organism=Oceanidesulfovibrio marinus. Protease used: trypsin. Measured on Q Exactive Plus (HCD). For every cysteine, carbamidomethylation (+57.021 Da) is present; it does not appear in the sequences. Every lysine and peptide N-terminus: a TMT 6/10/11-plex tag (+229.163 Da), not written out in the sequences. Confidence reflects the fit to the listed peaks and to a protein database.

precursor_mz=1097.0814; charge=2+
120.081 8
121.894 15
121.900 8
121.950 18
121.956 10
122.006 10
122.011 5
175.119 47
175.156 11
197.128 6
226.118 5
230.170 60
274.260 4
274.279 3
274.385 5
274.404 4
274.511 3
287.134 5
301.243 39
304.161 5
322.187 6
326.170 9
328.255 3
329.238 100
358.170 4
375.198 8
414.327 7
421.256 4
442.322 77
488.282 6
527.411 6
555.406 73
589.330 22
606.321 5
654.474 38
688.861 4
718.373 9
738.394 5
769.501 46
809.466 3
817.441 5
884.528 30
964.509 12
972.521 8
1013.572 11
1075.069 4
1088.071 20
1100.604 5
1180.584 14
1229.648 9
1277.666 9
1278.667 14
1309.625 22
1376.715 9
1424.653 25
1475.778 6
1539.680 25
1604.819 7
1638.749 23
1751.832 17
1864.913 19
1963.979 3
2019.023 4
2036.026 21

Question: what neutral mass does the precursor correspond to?
Using (m/z − 1.00728) × 2, the mass is 2192.148 Da.

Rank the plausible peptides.
1) VLLVDDESEFVETLAER: 99%

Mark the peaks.
120.081: imm(F)
175.119: y1
230.170: tag ion
287.134: y2-NH3
301.243: a1
304.161: y2
329.238: b1
358.170: y3-NH3
375.198: y3
414.327: a2
442.322: b2
488.282: y4
527.411: a3
555.406: b3
589.330: y5
654.474: b4
718.373: y6
769.501: b5
817.441: y7
884.528: b6
964.509: y8
1013.572: b7
1088.071: precursor-H2O++
1100.604: b8
1180.584: y10
1229.648: b9
1309.625: y11
1376.715: b10
1424.653: y12
1475.778: b11
1539.680: y13
1604.819: b12
1638.749: y14
1751.832: y15
1864.913: y16
2019.023: b16